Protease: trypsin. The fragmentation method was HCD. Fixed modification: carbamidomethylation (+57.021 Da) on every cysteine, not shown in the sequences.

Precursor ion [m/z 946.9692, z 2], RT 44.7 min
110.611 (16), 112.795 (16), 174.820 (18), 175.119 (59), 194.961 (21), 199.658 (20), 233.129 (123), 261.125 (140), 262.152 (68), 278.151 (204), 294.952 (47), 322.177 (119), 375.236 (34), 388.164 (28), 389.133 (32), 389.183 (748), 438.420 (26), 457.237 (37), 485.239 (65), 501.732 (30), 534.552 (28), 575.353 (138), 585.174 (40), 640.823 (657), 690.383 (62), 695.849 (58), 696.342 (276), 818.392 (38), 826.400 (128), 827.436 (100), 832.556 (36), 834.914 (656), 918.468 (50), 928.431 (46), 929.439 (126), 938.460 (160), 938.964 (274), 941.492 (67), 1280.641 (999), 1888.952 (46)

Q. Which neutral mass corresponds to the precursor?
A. Multiplying (m/z − 1.00728) by 2 gives a neutral mass of 1891.924 Da.

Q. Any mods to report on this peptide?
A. Yes, this peptide has cyclisation to pyroglutamate on the N-terminus.

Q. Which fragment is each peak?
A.
ion	m/z
y1	175.119
y2	262.152
y3	375.236
y5	575.353
y6	690.383
y7	827.436
y8	941.492
y11	1280.641
y11++	640.823
y14++	834.914
b3	322.177
b4	485.239
y12-H2O++	695.849
y12-NH3++	696.342
y14-NH3++	826.400
precursor-NH3++	938.460
int PY-CO	233.129
int PY	261.125
int PYQ	389.183
precursor-NH3++ isotope	938.964

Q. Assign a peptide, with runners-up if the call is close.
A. (pyro)-QIPYQPQNNHDSLLSR (confidence 99%)

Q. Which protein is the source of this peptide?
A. Tubby-related protein 3 (TULP3, O75386), residues 334 to 349.

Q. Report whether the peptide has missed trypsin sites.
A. No site was missed.

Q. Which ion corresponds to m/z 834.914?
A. Assignment for m/z 834.914: y14++, i.e. the last 14 residues (PYQPQNNHDSLLSR), charge 2+.